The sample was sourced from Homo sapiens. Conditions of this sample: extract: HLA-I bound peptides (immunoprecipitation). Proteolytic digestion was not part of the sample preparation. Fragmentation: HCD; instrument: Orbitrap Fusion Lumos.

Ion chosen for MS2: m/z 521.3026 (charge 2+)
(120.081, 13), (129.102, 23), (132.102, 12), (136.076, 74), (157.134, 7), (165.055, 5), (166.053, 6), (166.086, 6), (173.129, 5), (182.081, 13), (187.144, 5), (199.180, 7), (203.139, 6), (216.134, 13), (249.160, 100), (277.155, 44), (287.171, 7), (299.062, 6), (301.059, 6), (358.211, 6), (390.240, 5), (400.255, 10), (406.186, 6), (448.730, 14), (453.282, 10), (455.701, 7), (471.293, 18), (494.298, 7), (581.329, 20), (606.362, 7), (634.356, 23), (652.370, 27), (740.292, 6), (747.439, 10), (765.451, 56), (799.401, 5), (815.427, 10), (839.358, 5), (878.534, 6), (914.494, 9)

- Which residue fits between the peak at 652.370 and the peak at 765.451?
  Delta = 113.081; match: leucine or isoleucine (L/I) (residue mass 113.084).

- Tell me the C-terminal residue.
  Leucine or isoleucine [L/I].

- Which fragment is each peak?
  {"y1+ +L": 132.102, "y4+ +KAY": 494.298, "y5+ +S": 581.329, "y6+ +A": 652.370, "y7+ +L": 765.451, "y8+ +L": 878.534, "b2+ +YL": 277.155, "b3+ +L": 390.240, "b7+": 747.439, "y6-H2O+": 634.356, "a2+": 249.160, "int(SK)": 216.134, "int(ASK)": 287.171, "int(ASKA)": 358.211, "int(LASK)": 400.255, "imm. Y": 136.076}

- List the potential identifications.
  {"YLLASKAYL": "99%"}